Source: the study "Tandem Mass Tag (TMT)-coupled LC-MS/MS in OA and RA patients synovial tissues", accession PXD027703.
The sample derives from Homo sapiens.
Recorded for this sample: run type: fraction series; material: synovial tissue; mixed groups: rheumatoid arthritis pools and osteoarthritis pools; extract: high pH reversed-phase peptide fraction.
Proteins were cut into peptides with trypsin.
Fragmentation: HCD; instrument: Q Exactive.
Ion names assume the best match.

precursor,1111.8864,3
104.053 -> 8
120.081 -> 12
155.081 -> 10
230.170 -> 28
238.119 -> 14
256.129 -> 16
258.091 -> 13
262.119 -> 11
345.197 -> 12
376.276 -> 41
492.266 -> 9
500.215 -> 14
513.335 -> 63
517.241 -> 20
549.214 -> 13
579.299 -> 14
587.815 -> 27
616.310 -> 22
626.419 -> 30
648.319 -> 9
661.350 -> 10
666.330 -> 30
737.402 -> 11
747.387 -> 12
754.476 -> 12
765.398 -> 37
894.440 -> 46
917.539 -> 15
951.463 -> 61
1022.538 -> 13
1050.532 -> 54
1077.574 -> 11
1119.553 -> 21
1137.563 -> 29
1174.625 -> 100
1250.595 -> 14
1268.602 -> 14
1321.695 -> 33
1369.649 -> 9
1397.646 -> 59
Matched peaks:
m/z 376.276: y1+ +K(tmt)
m/z 513.335: y2+ +H
m/z 626.419: y3+ +L
m/z 754.476: y4+ +Q
m/z 917.539: y5+ +Y
m/z 1077.574: y6+ +C(cam)
m/z 1174.625: y7+ +P
m/z 587.815: y7++
m/z 1321.695: y8+ +F
m/z 661.350: y8++
m/z 345.197: b1+ +(tmt)-D
m/z 492.266: b2+ +F
m/z 579.299: b3+ +S
m/z 666.330: b4+ +S
m/z 765.398: b5+ +V
m/z 894.440: b6+ +E
m/z 951.463: b7+ +G
m/z 1050.532: b8+ +V
m/z 1137.563: b9+ +S
m/z 1268.602: b10+ +M
m/z 1397.646: b11+ +E
m/z 648.319: b4-H2O+
m/z 747.387: b5-H2O+
m/z 1119.553: b9-H2O+
m/z 1250.595: b10-H2O+
m/z 737.402: a5+
m/z 1022.538: a8+
m/z 1369.649: a11+
m/z 155.081: PG internal
m/z 238.119: PGT-H2O internal
m/z 256.129: PGT internal
m/z 258.091: PC(cam) internal
m/z 262.119: FN internal
m/z 517.241: PGTFN internal
m/z 549.214: PC(cam)YQ internal
m/z 616.310: PGTFNV internal
m/z 104.053: Imm-M
m/z 120.081: Imm-F
m/z 230.170: intact tag
Leading candidate: (tmt)-DFSSVEGVSMEPGTFNVFPC(cam)YQLHK(tmt) (near certain)
Modifications: a TMT 6/10/11-plex tag on the N-terminus, carbamidomethylation on C20 and a TMT 6/10/11-plex tag on K25 | Elemental formula: C145[13C]8H227N33[15N]2O44S2 | Calculated monoisotopic mass: 3332.6252 Da | Bonds covered: 19 of 24 | Species: Homo sapiens